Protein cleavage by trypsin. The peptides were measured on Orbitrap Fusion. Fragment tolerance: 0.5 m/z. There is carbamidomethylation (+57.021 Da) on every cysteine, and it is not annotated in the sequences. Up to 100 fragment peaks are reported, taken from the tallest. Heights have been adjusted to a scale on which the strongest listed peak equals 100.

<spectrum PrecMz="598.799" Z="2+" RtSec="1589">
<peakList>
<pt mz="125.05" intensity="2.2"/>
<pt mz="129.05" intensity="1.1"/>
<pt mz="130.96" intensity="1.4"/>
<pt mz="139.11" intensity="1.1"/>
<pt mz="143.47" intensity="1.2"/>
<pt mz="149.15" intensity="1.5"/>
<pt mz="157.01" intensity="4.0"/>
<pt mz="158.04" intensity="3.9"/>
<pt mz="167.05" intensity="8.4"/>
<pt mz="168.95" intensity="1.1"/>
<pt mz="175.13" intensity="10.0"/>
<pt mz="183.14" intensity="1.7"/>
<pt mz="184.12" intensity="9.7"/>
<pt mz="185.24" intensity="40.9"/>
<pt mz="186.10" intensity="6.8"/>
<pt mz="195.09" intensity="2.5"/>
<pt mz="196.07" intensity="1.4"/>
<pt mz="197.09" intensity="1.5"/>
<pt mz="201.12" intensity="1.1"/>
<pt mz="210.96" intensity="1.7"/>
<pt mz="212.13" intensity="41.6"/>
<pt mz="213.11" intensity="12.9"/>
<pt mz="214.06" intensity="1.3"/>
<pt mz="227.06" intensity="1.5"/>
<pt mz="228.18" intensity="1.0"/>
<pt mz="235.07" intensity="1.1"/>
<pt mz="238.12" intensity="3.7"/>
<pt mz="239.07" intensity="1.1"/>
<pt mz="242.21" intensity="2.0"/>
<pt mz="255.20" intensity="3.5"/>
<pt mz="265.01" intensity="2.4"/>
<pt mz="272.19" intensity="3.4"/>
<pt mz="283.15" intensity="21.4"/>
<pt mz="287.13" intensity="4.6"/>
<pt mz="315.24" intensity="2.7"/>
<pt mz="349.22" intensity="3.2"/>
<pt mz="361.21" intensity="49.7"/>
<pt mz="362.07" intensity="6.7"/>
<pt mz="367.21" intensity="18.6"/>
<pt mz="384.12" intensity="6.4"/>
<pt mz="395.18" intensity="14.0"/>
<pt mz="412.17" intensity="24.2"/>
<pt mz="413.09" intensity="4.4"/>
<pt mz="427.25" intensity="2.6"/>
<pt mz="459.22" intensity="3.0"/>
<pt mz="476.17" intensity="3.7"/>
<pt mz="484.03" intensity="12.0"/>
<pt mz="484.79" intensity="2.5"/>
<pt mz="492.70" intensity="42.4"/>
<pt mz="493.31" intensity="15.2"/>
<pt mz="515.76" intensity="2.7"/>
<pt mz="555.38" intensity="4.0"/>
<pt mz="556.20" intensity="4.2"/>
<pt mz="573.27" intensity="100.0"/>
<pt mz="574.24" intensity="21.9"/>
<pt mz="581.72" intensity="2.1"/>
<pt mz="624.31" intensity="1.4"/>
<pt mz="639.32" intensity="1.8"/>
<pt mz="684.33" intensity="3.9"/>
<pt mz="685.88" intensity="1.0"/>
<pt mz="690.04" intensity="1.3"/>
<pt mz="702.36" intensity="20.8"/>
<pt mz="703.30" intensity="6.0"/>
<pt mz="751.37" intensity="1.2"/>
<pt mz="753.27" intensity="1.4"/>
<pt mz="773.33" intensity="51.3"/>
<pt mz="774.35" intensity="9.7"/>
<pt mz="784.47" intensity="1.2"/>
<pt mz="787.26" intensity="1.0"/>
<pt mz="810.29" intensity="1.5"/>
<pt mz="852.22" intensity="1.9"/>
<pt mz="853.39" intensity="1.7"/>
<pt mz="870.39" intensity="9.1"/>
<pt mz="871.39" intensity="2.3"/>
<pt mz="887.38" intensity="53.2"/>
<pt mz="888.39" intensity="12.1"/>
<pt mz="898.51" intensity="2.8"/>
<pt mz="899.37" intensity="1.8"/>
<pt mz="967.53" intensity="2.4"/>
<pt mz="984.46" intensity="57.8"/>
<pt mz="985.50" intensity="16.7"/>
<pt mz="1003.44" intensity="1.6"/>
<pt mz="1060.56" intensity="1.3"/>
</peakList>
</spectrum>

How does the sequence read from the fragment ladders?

Neutral precursor mass: 1195.583 Da, from m/z 598.799 at charge 2+.

We read the y series from the C-terminus, starting from water plus a proton (19.018):
y1 175.13: +156.11 = R
y? 361.21: +186.08 = tentatively W, or A + D, or E + G, or S + V, order unknown
y? 476.17: +114.96 = D
y? 573.27: +97.10 = P
y? 702.36: +129.09 = E
y? 773.33: +70.97 = A
y? 887.38: +114.05 = N
y? 984.46: +97.08 = P
Step from the last y ion to MH+: 212.13 = tentatively D + P, or L/I + V, order unknown

That gives [212.13 Da]PNAEPD[186.08 Da]R; these steps do not settle the rest.

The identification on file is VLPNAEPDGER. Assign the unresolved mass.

- VL: calculated 212.152, observed 212.13
- GE: calculated 186.064, observed 186.08
The peptide's calculated mass is 1195.583 Da.

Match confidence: 0.99
Ions assigned: 573.27 y5, 984.46 y9, 887.38 y8, 773.33 y7, 361.21 y3, 492.70 y9^2, 185.24 a2, 574.24 y5+i, 702.36 y6, 985.50 y9+i, 888.39 y8+i, 175.13 y1, 774.35 y7+i, 870.39 y8-NH3, 362.07 y3+i, 556.20 y5-NH3, 555.38 y5-H2O, 157.01 y1-H2O, 684.33 y6-H2O, 476.17 y4, 459.22 y4-NH3, 195.09 b2-H2O, 871.39 y8-NH3+i